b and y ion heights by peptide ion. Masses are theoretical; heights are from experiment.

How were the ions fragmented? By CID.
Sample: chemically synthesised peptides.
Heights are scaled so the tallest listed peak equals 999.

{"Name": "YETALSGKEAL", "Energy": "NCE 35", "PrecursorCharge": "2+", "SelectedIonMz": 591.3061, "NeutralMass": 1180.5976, "peakList": [[203.1390, 79, "y2"], [259.1526, 2, "y5++"], [293.1132, 441, "b2"], [332.1816, 40, "y3"], [359.2107, 7, "y7++"], [394.1609, 185, "b3"], [445.2531, 39, "y9++"], [460.2766, 99, "y4"], [465.1980, 115, "b4"], [490.2402, 75, "b9++"], [509.7744, 7, "y10++"], [517.2980, 999, "y5"], [525.7587, 747, "b10++"], [578.2820, 426, "b5"], [604.3301, 923, "y6"], [665.3141, 246, "b6"], [717.4141, 463, "y7"], [722.3356, 25, "b7"], [788.4512, 239, "y8"], [850.4305, 77, "b8"], [889.4989, 794, "y9"], [979.4731, 242, "b9"], [1018.5415, 13, "y10"], [1050.5103, 566, "b10"]]}

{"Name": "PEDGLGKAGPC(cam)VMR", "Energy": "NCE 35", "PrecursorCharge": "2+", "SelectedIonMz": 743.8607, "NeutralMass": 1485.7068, "peakList": [[227.1026, 38, "b2"], [306.1594, 54, "y2"], [342.1296, 236, "b3"], [349.1794, 13, "b7++"], [395.6886, 9, "y7++"], [399.1510, 98, "b4"], [405.2278, 34, "y3"], [413.2087, 20, "b9++"], [459.7361, 25, "y8++"], [488.2468, 72, "y9++"], [512.2351, 150, "b5"], [544.7888, 54, "y10++"], [565.2585, 80, "y4"], [569.2566, 44, "b6"], [573.2996, 461, "y11++"], [630.8130, 767, "y12++"], [662.3113, 195, "y5"], [695.3343, 180, "y13++"], [697.3515, 383, "b7"], [719.3327, 802, "y6"], [768.3887, 181, "b8"], [790.3698, 999, "y7"], [825.4101, 83, "b9"], [918.4648, 213, "y8"], [922.4629, 9, "b10"], [975.4863, 744, "y9"], [1082.4935, 41, "b11"], [1088.5703, 82, "y10"], [1145.5918, 232, "y11"], [1181.5619, 47, "b12"], [1260.6188, 77, "y12"], [1312.6024, 84, "b13"], [1389.6614, 9, "y13"]]}

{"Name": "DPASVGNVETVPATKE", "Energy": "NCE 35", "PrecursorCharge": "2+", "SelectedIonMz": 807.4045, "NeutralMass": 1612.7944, "peakList": [[276.1554, 25, "y2"], [284.1241, 7, "b3"], [371.1561, 13, "b4"], [377.2031, 29, "y3"], [448.2402, 12, "y4"], [470.2245, 13, "b5"], [527.2460, 48, "b6"], [545.2930, 999, "y5"], [622.3301, 2, "y12++"], [641.2889, 17, "b7"], [644.3614, 54, "y6"], [665.8461, 9, "y13++"], [701.3646, 5, "y14++"], [733.8779, 17, "b15++"], [740.3574, 82, "b8"], [745.4091, 51, "y7"], [749.8910, 38, "y15++"], [869.4000, 38, "b9"], [874.4517, 85, "y8"], [970.4476, 41, "b10"], [973.5201, 27, "y9"], [1069.5160, 599, "b11"], [1087.5630, 26, "y10"], [1144.5845, 151, "y11"], [1166.5688, 5, "b12"], [1237.6060, 22, "b13"], [1243.6528, 34, "y12"], [1330.6849, 37, "y13"], [1338.6536, 39, "b14"], [1401.7220, 4, "y14"]]}